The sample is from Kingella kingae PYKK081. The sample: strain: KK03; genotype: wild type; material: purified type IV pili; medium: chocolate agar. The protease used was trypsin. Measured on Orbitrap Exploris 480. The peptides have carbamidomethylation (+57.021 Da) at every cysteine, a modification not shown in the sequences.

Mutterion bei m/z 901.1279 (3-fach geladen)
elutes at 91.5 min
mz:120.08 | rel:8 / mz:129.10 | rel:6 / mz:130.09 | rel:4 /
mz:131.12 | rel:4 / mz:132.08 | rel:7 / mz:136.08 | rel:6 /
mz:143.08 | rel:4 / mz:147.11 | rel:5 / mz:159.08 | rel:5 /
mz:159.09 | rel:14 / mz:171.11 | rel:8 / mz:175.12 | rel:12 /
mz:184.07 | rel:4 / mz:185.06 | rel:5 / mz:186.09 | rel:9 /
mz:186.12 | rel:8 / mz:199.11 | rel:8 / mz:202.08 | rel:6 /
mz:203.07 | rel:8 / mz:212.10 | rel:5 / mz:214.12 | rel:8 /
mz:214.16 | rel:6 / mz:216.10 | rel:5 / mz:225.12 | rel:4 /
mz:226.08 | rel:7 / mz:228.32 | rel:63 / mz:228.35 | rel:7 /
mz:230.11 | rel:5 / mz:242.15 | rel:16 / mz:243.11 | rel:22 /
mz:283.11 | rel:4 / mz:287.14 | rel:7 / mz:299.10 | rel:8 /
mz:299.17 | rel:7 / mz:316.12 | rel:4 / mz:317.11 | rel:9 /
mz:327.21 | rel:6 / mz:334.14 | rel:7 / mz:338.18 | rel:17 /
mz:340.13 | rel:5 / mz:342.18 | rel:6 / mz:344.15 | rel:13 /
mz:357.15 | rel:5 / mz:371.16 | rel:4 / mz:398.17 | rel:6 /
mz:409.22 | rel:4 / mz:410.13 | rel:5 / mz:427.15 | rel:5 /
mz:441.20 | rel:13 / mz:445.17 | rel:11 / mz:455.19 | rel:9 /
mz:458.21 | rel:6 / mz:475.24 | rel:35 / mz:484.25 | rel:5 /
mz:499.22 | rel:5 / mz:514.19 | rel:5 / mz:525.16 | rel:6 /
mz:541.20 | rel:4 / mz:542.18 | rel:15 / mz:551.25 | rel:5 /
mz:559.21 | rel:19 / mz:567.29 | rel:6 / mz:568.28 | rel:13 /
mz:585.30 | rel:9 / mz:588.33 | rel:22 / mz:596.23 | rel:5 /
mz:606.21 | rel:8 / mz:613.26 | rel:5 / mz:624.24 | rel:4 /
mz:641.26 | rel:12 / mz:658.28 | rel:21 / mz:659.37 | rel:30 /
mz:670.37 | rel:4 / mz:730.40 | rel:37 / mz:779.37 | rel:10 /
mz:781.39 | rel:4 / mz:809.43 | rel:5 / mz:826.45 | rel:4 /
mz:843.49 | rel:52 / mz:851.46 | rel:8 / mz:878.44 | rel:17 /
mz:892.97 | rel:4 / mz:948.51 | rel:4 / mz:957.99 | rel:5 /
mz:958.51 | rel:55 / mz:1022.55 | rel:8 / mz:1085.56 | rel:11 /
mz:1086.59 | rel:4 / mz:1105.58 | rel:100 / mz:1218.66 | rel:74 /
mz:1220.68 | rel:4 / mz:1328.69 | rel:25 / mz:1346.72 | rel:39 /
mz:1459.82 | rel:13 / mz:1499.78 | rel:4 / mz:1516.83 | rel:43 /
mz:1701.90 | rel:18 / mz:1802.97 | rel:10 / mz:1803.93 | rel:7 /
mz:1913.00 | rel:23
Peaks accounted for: 175.12 y1, 338.18 y2, 475.24 y3, 588.33 y4, 659.37 y5, 730.40 y6, 843.49 y7, 958.51 y8, 1105.58 y9, 1218.66 y10, 1346.72 y11, 1516.83 y13, 1701.90 y15, 851.46 y15++, 1802.97 y16, 1022.55 y18++, 203.07 b2, 317.11 b3, 445.17 b4, 559.21 b5, 658.28 b6, 892.97 y16-H2O++, 1913.00 y17-H2O, 185.06 b2-H2O, 299.10 b3-H2O, 427.15 b4-H2O, 541.20 b5-H2O, 542.18 b5-NH3, 641.26 b6-NH3, 143.08 internal AA, 159.08 internal TG, 171.11 internal GL, 184.07 internal SN-H2O, 186.09 internal GQ, 186.12 internal NV-CO, 202.08 internal SN, 212.10 internal QT-H2O, 214.12 internal NV, 214.16 internal IQ-CO, 230.11 internal QT, 242.15 internal IQ, 243.11 internal NQ, 287.14 internal QTG, 299.17 internal QGL, 327.21 internal NVI, 342.18 internal QNV, 357.15 internal NQN, 120.08 Imm-F, 136.08 Imm-Y
Leading candidate: DSNQNVIQTGQGLQIFDLAALHYR - high
PTMs: none
Intensity explained: 67%
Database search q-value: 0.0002
Source protein: Serralysin (NCTC10529_01671, A0AAX2J4U5)
Taxon: Kingella kingae
Neutral mass: 2700.362 Da
Residues the ladder does not order: D1-S2, I7-Q8, G10-Q11, G12-L13